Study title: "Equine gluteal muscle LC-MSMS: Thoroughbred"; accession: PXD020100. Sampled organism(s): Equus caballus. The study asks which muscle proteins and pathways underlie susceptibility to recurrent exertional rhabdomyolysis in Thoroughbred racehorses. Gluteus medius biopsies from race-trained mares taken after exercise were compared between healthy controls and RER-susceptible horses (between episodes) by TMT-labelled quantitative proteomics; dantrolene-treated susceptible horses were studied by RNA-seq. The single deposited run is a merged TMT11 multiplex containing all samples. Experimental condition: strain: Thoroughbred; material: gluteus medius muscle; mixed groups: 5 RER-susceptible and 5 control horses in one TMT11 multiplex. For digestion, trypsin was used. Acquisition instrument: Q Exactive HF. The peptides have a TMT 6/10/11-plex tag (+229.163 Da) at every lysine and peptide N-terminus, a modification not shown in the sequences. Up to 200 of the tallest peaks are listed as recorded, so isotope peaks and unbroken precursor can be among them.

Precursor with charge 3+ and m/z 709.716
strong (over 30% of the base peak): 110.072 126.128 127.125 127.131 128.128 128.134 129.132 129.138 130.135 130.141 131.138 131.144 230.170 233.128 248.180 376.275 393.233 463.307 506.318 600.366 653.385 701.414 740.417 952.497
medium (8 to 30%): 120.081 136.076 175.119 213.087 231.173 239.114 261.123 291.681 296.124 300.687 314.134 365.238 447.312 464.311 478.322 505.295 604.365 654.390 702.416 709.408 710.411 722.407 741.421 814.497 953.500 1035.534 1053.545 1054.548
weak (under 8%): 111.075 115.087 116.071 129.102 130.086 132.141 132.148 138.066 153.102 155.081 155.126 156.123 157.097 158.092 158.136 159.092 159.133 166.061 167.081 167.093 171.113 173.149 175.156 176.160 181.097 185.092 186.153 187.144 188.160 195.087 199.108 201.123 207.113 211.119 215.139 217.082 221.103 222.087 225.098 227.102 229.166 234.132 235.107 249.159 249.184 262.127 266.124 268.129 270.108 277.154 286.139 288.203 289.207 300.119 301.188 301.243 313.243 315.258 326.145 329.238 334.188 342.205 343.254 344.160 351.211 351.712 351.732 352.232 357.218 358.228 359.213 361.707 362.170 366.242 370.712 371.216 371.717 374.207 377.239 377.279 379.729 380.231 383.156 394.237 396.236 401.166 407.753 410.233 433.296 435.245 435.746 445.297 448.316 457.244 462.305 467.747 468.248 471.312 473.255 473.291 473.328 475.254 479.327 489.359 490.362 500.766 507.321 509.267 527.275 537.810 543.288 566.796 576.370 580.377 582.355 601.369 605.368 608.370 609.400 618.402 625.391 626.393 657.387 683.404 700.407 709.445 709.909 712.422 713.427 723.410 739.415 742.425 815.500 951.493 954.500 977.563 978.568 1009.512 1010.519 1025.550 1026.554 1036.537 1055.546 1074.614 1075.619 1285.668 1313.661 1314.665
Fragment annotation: 376.275 [y1 +K] | 463.307 [y2 +S] | 600.366 [y3 +H] | 300.687 [y3²⁺] | 701.414 [y4 +T] | 351.211 [y4²⁺] | 814.497 [y5 +I] | 407.753 [y5²⁺] | 977.563 [y6 +Y] | 1074.614 [y7 +P] | 537.810 [y7²⁺] | 393.233 [b1 +Y] | 506.318 [b2 +I] | 653.385 [b3 +F] | 740.417 [b4 +S] | 952.497 [b6 +PD] | 1053.545 [b7 +T] | 1313.661 [b9 +PY] | 445.297 [y2-H2O] | 582.355 [y3-H2O] | 291.681 [y3-H2O²⁺] | 683.404 [y4-H2O] | 342.205 [y4-H2O²⁺] | 722.407 [b4-H2O] | 1035.534 [b7-H2O] | 365.238 [a1] | 478.322 [a2] | 625.391 [a3] | 712.422 [a4] | 1025.550 [a7] | 1285.668 [a9] | 157.097 [internal-SP-CO] | 167.081 [internal-SP-H2O] | 171.113 [internal-TP-CO] | 181.097 [internal-TP-H2O] | 185.092 [internal-SP] | 187.144 [internal-IT-CO] | 199.108 [internal-TP] | 207.113 [internal-FS-CO] | 211.119 [internal-TH-CO] | 213.087 [internal-PD] | 215.139 [internal-IT] | 217.082 [internal-DT] | 221.103 [internal-TH-H2O] | 225.098 [internal-HS] | 233.128 [internal-PY-CO] | 235.107 [internal-FS] | 239.114 [internal-TH] | 249.159 [internal-YI-CO] | 261.123 [internal-PY] | 277.154 [internal-YI] | 296.124 [internal-PDT-H2O] | 300.119 [internal-SPD] | 314.134 [internal-PDT] | 326.145 [internal-THS] | 344.160 [internal-TPY-H2O] | 362.170 [internal-TPY] | 374.207 [internal-PYI] | 401.166 [internal-SPDT] | 475.254 [internal-TPYI] | 110.072 [imm. H] | 120.081 [imm. F] | 136.076 [imm. Y] | 230.170 [cleaved tag] | 126.128 [tag reporter] | 127.125 [tag reporter] | 127.131 [tag reporter] | 128.128 [tag reporter] | 128.134 [tag reporter] | 129.132 [tag reporter] | 129.138 [tag reporter] | 130.135 [tag reporter] | 130.141 [tag reporter] | 131.138 [tag reporter] | 131.144 [tag reporter] | 111.075 [imm. H+i] | 132.141 [tag reporter+i] | 132.148 [tag reporter+i] | 231.173 [cleaved tag+i] | 234.132 [internal-PY-CO+i] | 262.127 [internal-PY+i] | 301.188 [y3²⁺+i] | 351.712 [y4²⁺+i] | 366.242 [a1+i] | 377.279 [y1+i] | 394.237 [b1+i] | 464.311 [y2+i] | 479.327 [a2+i] | 507.321 [b2+i] | 601.369 [y3+i] | 626.393 [a3+i] | 654.390 [b3+i] | 702.416 [y4+i] | 713.427 [a4+i] | 723.410 [b4-H2O+i] | 741.421 [b4+i] | 742.425 [b4+2i] | 815.500 [y5+i] | 953.500 [b6+i] | 954.500 [b6+2i] | 978.568 [y6+i] | 1026.554 [a7+i] | 1036.537 [b7-H2O+i] | 1054.548 [b7+i] | 1055.546 [b7+2i] | 1075.619 [y7+i] | 1314.665 [b9+i]
Plausible peptides: {"YIFSPDTPYITHSK": 0.99}
Mods: only the fixed ones
Explained intensity: 84%
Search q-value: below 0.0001
From protein: Nebulin (NEB, F6U1P4)
Location: 5646-5659